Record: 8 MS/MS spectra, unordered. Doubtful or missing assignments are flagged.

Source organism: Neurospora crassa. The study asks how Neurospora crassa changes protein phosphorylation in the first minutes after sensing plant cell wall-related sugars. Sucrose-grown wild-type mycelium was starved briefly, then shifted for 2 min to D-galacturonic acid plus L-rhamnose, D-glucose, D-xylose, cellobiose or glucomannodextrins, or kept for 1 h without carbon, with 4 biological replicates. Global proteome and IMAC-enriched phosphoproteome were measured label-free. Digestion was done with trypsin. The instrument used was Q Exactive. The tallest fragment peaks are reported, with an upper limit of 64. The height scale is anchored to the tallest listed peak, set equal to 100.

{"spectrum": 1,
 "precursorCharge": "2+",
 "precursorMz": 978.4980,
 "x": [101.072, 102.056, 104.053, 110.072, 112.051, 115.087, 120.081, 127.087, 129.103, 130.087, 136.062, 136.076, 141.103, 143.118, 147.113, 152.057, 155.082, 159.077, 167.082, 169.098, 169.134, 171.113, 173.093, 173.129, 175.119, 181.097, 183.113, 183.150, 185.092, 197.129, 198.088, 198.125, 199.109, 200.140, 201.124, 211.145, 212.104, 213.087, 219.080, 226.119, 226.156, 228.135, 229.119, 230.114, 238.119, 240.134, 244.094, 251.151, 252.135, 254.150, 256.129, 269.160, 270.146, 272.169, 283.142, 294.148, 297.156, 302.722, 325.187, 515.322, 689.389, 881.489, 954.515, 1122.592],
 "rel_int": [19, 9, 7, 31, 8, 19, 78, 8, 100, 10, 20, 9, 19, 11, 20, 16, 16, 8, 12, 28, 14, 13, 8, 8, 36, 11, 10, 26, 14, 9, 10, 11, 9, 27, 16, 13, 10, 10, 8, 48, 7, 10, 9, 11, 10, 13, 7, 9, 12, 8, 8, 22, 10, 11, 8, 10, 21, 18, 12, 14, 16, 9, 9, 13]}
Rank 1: AKSLS(+79.97)DMVELISSPTAVK, 30%; else AKS(+79.97)LSDMVELISSPTAVK, 20%; else AKSLSDMVELISS(+79.97)PTAVK, 5%
These differ only in where the modification sits.
Measured neutral mass: 1954.981 Da
Peak identities (first sequence):
y1: 147.113
y5: 515.322
y7: 689.389
b2: 200.140
y1-H2O: 129.103
y1-NH3: 130.087
b2-NH3: 183.113
b3-H2O: 269.160
b3-NH3: 270.146
immonium E: 102.056
immonium M: 104.053

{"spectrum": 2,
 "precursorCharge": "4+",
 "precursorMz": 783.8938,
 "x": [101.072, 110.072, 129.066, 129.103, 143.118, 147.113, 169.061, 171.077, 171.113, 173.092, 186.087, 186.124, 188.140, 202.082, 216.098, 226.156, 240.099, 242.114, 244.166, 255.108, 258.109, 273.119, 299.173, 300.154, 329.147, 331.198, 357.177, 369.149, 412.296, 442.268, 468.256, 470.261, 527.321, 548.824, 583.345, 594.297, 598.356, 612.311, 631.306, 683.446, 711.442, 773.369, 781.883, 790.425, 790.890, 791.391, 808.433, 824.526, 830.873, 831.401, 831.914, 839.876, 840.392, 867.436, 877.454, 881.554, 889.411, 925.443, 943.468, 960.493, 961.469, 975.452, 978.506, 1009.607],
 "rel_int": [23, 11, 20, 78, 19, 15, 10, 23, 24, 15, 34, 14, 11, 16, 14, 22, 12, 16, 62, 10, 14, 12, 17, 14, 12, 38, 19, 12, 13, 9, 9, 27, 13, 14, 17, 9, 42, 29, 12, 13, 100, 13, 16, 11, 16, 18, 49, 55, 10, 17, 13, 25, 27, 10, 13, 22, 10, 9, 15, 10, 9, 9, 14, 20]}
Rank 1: KLGLDAILGQSSTAVSNTDGKTS(+79.97)PVGSHSPK, 95%
Error: -1.2 ppm
Matched intensity: 75%
Taxon: Neurospora crassa
Measured neutral mass: 3131.546 Da
Peak identities:
y1: 147.113
y2: 244.166
y3: 331.198
y4: 468.256
y6: 612.311
y8: 808.433
y12 2+: 631.306
y16 2+: 839.876
y17 2+: 889.411
y19 2+: 975.452
b4: 412.296
b5: 527.321
b6: 598.356
b7: 711.442
b8: 824.526
b9: 881.554
b10: 1009.607
b11 2+: 548.824
y1-H2O: 129.103
y2-H2O: 226.156
y6-H2O: 594.297
y8-H2O: 790.425
y9-H3PO4: 877.454
y10-H3PO4: 978.506
y16-H3PO4 2+: 790.890
y16-H2O 2+: 830.873
a7: 683.446
LG-CO internal: 143.118
LG internal: 171.113
TA internal: 173.092
GQ internal: 186.087
GK internal: 186.124
SN internal: 202.082
QS internal: 216.098
GQS-H2O internal: 255.108
GQS internal: 273.119
LGQ internal: 299.173
LDA internal: 300.154
GLDA internal: 357.177
immonium Q: 101.072
immonium H: 110.072
y16-H3PO4 2+ 13C: 791.391

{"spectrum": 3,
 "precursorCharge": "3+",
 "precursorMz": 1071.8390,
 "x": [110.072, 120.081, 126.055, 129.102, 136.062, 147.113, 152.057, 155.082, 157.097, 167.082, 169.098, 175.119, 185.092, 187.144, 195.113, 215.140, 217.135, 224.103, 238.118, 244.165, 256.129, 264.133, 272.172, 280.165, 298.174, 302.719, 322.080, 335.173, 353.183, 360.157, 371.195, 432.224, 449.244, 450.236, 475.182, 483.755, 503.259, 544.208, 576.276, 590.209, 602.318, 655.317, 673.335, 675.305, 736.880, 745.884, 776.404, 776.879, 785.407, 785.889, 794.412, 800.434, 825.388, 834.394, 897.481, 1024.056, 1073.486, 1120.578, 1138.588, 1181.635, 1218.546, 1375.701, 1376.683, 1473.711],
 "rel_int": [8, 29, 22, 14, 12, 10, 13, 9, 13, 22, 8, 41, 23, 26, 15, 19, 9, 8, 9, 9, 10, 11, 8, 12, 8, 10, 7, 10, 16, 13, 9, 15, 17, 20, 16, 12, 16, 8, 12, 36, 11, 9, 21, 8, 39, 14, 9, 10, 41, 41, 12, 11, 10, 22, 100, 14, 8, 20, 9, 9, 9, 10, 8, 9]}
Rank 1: TLSSPFDDDIPSIASPPPGTPGS(+79.97)PPTVNVDR, 65%; else TLSSPFDDDIPSIASPPPGT(+79.97)PGSPPTVNVDR, 20%
These differ only in where the modification sits.
Taxon: Neurospora crassa
Measured neutral mass: 3212.495 Da
Peak identities (first sequence):
y1: 175.119
y3 2+: 195.113
y4: 503.259
y5: 602.318
y7: 800.434
y8: 897.481
y8 2+: 449.244
y11: 1218.546
y16 2+: 834.394
b2: 215.140
y9-H3PO4 2+: 483.755
y11-H3PO4: 1120.578
y14-H3PO4: 1375.701
y15-H3PO4 2+: 736.880
y16-H3PO4 2+: 785.407
y16-H2O 2+: 825.388
b4-H2O: 371.195
b10-H2O: 1073.486
a2: 187.144
PG internal: 155.082
SP-CO internal: 157.097
SP-H2O internal: 167.082
SP internal: 185.092
ASP-H2O internal: 238.118
ASP internal: 256.129
IPS-H2O internal: 280.165
IPS internal: 298.174
PGS(+79.97) internal: 322.080
ASPP internal: 353.183
PFD internal: 360.157
PPPGT internal: 450.236
PFDD internal: 475.182
PFDDD internal: 590.209
immonium F: 120.081

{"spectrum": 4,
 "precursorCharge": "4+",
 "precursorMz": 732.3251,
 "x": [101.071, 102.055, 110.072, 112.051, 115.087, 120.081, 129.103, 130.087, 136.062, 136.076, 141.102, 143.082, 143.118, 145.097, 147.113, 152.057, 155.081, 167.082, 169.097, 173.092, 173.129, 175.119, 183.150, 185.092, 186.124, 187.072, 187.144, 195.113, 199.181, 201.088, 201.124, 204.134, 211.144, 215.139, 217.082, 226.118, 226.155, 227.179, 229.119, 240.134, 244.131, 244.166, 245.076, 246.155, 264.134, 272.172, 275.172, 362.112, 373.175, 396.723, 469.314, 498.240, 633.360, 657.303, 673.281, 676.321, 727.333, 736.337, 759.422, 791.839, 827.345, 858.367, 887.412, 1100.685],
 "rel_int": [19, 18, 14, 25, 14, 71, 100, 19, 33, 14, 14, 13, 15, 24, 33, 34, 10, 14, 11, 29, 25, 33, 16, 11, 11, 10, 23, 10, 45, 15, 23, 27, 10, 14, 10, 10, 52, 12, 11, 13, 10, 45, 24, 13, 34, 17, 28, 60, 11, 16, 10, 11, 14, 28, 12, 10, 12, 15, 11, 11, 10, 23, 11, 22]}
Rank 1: TAAEVADSAALLDEGTPEDRVS(+79.97)DEEAGK, 70%; else TAAEVADSAALLDEGT(+79.97)PEDRVSDEEAGK, 20%
These differ only in where the modification sits.
Taxon: Neurospora crassa
Measured neutral mass: 2925.271 Da
Peak identities (first sequence):
y1: 147.113
y2: 204.134
y3: 275.172
b2: 173.092
b3: 244.131
b4: 373.175
b10: 887.412
y1-H2O: 129.103
y1-NH3: 130.087
y2-H2O: 186.124
y12-H3PO4 2+: 657.303
y14-H3PO4 2+: 736.337
y16-H3PO4 2+: 858.367
b2-H2O: 155.081
b3-H2O: 226.118
b8-H2O: 727.333
a2: 145.097
immonium E: 102.055

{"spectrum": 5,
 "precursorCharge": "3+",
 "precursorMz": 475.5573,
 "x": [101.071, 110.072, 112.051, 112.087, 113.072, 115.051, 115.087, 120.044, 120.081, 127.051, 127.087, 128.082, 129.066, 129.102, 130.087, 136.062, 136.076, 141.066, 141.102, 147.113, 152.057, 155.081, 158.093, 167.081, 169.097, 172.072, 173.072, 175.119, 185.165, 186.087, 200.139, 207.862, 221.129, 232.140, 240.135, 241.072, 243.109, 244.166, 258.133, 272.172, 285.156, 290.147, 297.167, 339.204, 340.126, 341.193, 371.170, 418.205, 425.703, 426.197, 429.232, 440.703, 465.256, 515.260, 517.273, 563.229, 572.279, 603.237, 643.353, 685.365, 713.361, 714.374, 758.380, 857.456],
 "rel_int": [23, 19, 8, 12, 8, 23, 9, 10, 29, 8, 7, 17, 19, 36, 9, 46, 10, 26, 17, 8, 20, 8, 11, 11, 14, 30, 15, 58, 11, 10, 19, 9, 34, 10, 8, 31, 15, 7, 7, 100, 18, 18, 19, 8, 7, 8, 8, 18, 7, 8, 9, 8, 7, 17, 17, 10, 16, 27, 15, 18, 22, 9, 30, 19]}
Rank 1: GGAGNIVDSSKS(+79.97)PR, 90%; else GGAGNIVDS(+79.97)SKSPR, 5%
These differ only in where the modification sits.
Error: +3.1 ppm
Matched intensity: 31%
Taxon: Neurospora crassa
Measured neutral mass: 1423.650 Da
Peak identities (first sequence):
y1: 175.119
y2: 272.172
y6 2+: 371.170
b2: 115.051
b3: 186.087
b4: 243.109
y3-H3PO4: 341.193
y6-H3PO4: 643.353
y7-H3PO4: 758.380
y8-H3PO4: 857.456
y8-H3PO4 2+: 429.232
b5-NH3: 340.126
a3: 158.093
GNI internal: 285.156
immonium R-NH3: 112.087

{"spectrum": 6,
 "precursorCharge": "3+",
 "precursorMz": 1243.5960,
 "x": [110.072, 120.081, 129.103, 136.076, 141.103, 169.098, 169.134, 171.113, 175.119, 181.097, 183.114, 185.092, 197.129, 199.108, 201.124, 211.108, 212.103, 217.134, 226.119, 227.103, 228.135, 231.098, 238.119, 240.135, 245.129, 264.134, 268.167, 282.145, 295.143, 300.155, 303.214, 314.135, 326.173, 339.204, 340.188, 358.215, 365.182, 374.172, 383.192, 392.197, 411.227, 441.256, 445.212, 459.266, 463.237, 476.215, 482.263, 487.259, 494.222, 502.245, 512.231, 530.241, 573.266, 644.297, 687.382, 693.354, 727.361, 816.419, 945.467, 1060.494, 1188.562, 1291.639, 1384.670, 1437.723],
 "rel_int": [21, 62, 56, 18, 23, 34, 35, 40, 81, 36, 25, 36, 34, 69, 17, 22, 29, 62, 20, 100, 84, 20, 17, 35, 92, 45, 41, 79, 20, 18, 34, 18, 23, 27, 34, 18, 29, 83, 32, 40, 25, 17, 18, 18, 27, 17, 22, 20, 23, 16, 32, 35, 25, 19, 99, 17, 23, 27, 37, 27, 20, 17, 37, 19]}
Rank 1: INPTTTEPFFAPFLTLNSSVS(+79.97)PVQDEEPASEKR, 85%
Error: +0.1 ppm
Matched intensity: 37%
Taxon: Neurospora crassa
Measured neutral mass: 3727.766 Da
Peak identities:
y1: 175.119
y2: 303.214
y6: 687.382
y7: 816.419
y8: 945.467
y9: 1060.494
y10: 1188.562
y12: 1384.670
b2: 228.135
y13-H3PO4 2+: 727.361
y26-H3PO4 2+: 1437.723
b2-NH3: 211.108
PTT-H2O internal: 282.145
PTT internal: 300.155
PFL internal: 358.215
EPF internal: 374.172
PFF internal: 392.197
PFFA internal: 463.237
immonium F: 120.081

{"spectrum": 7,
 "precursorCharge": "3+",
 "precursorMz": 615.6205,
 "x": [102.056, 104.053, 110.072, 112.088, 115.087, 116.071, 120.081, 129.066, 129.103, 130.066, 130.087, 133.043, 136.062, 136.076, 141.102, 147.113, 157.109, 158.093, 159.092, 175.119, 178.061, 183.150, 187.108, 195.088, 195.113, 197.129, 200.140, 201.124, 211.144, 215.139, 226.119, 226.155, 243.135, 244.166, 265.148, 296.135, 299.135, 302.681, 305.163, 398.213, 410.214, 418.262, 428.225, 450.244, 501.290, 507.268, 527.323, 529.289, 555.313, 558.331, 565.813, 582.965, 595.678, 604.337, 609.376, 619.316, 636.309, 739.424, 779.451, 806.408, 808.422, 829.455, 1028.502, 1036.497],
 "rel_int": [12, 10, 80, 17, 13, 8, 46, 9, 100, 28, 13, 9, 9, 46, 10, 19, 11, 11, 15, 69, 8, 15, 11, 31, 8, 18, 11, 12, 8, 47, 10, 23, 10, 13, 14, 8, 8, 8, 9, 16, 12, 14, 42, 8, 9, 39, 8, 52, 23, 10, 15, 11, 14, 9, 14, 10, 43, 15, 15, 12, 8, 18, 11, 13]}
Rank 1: RFPQPLC(+57.02)EYKPSS(+79.97)R, 40%; else RFPQPLC(+57.02)EYKPS(+79.97)SR, 35%; else RFPQPLC(+57.02)EY(+79.97)KPSSR, 15%
These differ only in where the modification sits.
Taxon: Neurospora crassa
Measured neutral mass: 1843.840 Da
Peak identities (first sequence):
y1: 175.119
b4: 529.289
b4 2+: 265.148
b6: 739.424
b8: 1028.502
y1-H2O: 157.109
y1-NH3: 158.093
y4-H3PO4: 428.225
b5-NH3 2+: 305.163
a4: 501.290
precursor-H3PO4 3+: 582.965
immonium E: 102.056
immonium R-NH3: 112.088
immonium F: 120.081
immonium C(cam): 133.043
immonium Y: 136.076

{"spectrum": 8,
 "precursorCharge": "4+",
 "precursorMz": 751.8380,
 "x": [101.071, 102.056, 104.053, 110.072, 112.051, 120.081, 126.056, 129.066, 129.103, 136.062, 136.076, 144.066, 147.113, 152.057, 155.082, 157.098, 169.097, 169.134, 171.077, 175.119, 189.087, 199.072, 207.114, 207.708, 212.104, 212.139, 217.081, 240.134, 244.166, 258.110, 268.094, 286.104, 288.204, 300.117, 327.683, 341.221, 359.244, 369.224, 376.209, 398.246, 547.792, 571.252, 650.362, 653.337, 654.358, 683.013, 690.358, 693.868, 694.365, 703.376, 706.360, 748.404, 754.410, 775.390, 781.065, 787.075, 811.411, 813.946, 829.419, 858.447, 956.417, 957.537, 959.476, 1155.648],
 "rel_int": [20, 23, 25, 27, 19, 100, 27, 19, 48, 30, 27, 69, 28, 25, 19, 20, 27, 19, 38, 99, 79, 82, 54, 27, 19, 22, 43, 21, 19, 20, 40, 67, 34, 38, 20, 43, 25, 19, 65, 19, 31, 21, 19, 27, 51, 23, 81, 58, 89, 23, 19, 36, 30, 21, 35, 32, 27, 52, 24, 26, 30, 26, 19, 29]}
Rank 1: DTSFDGPAS(+79.97)PRS(+79.97)PMSRPPPLPPTSPPR, 55%; else DTS(+79.97)FDGPASPRS(+79.97)PMSRPPPLPPTSPPR, 15%; else DTS(+79.97)FDGPAS(+79.97)PRSPMSRPPPLPPTSPPR, 10%
These differ only in where the modification sits.
Measured neutral mass: 3003.323 Da
Peak identities (first sequence):
y1: 175.119
y3: 369.224
y6: 654.358
y6 2+: 327.683
y7 2+: 376.209
y11: 1155.648
y15 2+: 813.946
y18 3+: 683.013
b2: 217.081
b2-H2O: 199.072
b3-H2O: 286.104
a2: 189.087
immonium M: 104.053
immonium F: 120.081